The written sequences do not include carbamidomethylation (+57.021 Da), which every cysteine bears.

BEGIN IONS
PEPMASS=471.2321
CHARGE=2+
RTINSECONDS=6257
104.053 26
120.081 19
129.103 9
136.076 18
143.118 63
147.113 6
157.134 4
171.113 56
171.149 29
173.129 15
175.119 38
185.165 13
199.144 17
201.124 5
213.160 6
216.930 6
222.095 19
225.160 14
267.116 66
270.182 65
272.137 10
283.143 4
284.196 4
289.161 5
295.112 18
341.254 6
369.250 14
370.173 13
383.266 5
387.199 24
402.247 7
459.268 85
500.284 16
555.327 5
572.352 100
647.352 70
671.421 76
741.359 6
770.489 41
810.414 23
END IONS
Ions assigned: y1 +R = 175.119, y3 +PD = 387.199, y4 +L = 500.284, y5 +F = 647.352, y6 +Y = 810.414, b2 +MY = 295.112, y2-H2O = 272.137, y3-NH3 = 370.173, a2 = 267.116, imm(M) = 104.053, imm(F) = 120.081, imm(Y) = 136.076
Assignment: MYFLPDR
Confidence: 99%
Elemental formula: C44H64N10O11S; Calculated mass: 940.4477 Da; Error: +2.1 ppm; Matched intensity: 33%; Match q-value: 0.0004; Source protein: Regulating synaptic membrane exocytosis protein 1 (RIMS1, Q86UR5); Residues: 784-790; Organism: Homo sapiens; Precursor neutral mass: 940.450 Da
Probably mixed in: GIVVLGINR (2+), giving b2 = 171.113, b3 = 270.182, y2 = 289.161, b4 = 369.250, y3 = 402.247, y4 = 459.268, y5 = 572.352, y6 = 671.421, y7 = 770.489

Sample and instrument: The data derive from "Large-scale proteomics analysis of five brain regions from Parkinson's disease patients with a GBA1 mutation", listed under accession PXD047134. Source organism: Homo sapiens. The sample: material: brain tissue; clinical group: idiopathic Parkinson's disease. Cleavage enzyme: trypsin. How were the spectra acquired? On Q Exactive HF, using HCD.